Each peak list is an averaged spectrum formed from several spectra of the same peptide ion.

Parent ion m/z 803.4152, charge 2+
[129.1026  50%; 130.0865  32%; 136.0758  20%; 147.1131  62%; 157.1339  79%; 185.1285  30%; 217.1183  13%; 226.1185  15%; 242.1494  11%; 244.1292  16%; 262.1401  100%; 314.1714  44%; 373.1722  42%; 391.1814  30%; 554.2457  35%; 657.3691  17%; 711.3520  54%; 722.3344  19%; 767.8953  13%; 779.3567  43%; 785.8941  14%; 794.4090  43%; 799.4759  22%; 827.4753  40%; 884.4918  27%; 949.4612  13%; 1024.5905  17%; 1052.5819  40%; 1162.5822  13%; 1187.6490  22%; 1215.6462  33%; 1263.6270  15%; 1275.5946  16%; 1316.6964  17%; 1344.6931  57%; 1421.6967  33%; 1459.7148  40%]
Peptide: AIGTTGRGIGPAYEDK
ID confidence: very strong
PTMs: none
Theoretical neutral mass: 1604.8158 Da
Intensity explained: 93%
From protein: Adenylosuccinate synthetase (purA, P0A7D4)
Matched peaks: 147.11 y1, 262.14 y2, 391.18 y3, 554.25 y4, 722.33 y6, 779.36 y7, 949.46 y9, 1162.58 y11, 1263.63 y12, 1421.70 y14, 711.35 y14++, 767.90 y15++, 185.13 b2, 242.15 b3, 657.37 b7, 827.48 b9, 884.49 b10, 1052.58 b12, 1215.65 b13, 1344.69 b14, 1459.71 b15, 129.10 y1-H2O, 130.09 y1-NH3, 244.13 y2-H2O, 373.17 y3-H2O, 157.13 a2, 799.48 a9, 1024.59 a12, 1187.65 a13, 1316.70 a14, 794.41 prec-H2O++, 226.12 internal GPA, 136.08 imm(Y)

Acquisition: Sample origin: Escherichia coli. These are HCD spectra.